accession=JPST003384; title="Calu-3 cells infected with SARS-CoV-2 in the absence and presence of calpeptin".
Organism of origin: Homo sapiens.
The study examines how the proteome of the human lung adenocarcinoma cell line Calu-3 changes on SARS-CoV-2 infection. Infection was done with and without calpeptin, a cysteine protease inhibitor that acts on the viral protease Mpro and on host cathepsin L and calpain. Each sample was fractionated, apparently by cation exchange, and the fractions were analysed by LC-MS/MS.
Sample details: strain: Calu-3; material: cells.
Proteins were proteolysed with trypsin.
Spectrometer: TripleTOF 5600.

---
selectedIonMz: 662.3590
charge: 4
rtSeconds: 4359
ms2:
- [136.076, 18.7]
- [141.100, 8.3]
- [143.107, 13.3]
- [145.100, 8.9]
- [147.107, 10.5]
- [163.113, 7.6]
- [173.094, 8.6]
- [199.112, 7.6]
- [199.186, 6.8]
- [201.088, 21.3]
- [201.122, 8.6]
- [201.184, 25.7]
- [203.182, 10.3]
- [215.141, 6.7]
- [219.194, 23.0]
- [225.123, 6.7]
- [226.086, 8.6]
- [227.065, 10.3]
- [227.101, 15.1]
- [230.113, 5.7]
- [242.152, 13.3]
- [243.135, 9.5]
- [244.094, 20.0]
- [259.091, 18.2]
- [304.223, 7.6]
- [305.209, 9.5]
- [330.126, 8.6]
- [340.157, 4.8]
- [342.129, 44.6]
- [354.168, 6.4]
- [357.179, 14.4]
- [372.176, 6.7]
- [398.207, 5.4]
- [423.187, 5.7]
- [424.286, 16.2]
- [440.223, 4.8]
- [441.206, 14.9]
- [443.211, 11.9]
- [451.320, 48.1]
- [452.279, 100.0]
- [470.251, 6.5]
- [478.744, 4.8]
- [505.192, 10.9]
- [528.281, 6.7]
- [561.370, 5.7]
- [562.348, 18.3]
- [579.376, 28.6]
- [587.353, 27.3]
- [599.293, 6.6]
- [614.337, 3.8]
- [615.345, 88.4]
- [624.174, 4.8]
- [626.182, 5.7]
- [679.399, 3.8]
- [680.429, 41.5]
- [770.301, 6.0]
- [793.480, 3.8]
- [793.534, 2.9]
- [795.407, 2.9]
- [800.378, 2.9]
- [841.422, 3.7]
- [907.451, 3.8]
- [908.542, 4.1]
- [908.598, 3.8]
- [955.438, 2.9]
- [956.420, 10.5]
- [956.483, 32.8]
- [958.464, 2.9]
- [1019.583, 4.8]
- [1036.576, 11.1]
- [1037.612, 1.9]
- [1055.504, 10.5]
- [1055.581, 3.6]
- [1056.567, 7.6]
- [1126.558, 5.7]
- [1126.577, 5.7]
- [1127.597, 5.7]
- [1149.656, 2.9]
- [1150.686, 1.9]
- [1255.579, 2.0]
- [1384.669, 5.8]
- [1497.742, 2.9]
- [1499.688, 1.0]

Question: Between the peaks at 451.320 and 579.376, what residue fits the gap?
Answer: The two peaks differ by 128.056; this matches glutamine (Q), residue mass 128.059.

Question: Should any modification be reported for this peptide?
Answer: Yes, an iTRAQ 8-plex tag on the N-terminus and an iTRAQ 8-plex tag on K17.

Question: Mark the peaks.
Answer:
y1 +K[+304.2054]: 451.320
y2 +Q: 579.376
y3 +T: 680.429
y5 +DI: 908.542
y6 +Q: 1036.576
y7 +I: 1149.656
b1 +[+304.2054]-F: 452.279
b2 +Y: 615.345
b5 +PED: 956.483
b7 +VA: 1126.577
b9 +EE: 1384.669
b10 +L: 1497.742
y2-H2O: 561.370
y2-NH3: 562.348
y6-NH3: 1019.583
a1: 424.286
a2: 587.353
AE-CO internal: 173.094
AE internal: 201.088
IT internal: 215.141
EL-H2O internal: 225.123
PE internal: 227.101
TQ internal: 230.113
IQ internal: 242.152
EL internal: 243.135
QD internal: 244.094
EE internal: 259.091
PED internal: 342.129
EEL-H2O internal: 354.168
IQD internal: 357.179
EEL internal: 372.176
AEEL internal: 443.211
YPED internal: 505.192
immonium Y: 136.076

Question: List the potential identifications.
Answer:
  [+304.2054]-FYPEDVAEELIQDITQK[+304.2054]: 0.99

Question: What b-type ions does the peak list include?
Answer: b1, b2, b5, b7, b9 and b10.

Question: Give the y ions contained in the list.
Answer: y1, y2, y3, y5, y6 and y7.